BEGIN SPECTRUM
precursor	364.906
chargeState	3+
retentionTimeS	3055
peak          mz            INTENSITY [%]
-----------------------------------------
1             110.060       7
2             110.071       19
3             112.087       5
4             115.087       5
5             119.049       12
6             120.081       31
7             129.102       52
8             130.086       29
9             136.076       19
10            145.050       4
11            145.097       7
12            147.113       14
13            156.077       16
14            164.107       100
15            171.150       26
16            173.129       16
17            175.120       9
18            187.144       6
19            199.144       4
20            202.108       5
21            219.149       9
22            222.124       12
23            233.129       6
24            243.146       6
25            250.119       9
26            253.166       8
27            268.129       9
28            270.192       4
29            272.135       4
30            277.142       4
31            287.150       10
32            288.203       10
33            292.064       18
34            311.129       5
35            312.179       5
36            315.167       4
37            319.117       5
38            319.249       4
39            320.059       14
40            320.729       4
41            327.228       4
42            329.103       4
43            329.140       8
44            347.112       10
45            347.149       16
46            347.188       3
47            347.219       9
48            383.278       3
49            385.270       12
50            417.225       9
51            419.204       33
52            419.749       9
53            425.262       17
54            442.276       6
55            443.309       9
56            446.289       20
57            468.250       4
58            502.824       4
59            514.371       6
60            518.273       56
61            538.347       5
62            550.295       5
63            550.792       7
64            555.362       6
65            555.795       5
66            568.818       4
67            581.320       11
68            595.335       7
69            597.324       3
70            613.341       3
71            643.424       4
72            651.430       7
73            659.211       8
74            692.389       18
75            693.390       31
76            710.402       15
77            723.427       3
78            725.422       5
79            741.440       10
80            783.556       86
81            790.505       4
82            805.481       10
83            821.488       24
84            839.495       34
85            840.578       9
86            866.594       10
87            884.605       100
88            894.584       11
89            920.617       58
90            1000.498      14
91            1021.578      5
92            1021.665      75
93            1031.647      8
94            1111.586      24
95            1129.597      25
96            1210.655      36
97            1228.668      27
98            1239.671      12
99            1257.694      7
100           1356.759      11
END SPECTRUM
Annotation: 1021.665 (y8), 920.617 (y7), 110.071 (H immonium), 425.262 (y3), 156.077 (y1), 651.430 (y5), 145.097 (a2), 442.276 (b4), 555.362 (b5), 312.179 (y2), 538.347 (y4), 112.087 (R-NH3 immonium), 502.824 (y8-NH3++), 790.505 (y6-NH3)
Match: ATLRLIIRH
Conf.: 90%
Backbone bonds with an ion: 7 of 8 | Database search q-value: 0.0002 | Species: Homo sapiens | Measured neutral mass: 1091.696 Da | Stretches of unproven order: L3-R4

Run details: Origin (species): Homo sapiens. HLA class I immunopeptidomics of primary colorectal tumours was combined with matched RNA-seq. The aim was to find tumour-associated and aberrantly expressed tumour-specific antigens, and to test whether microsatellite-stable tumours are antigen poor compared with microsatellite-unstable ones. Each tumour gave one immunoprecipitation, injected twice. Conditions of this sample: material: primary tumor tissue (colon); clinical group: colorectal adenocarcinoma; extract: HLA class I peptides (W6/32 immunoprecipitation). Keep in mind that nobody digested this sample with a protease before measuring it. The peptides were measured on Orbitrap Ascend.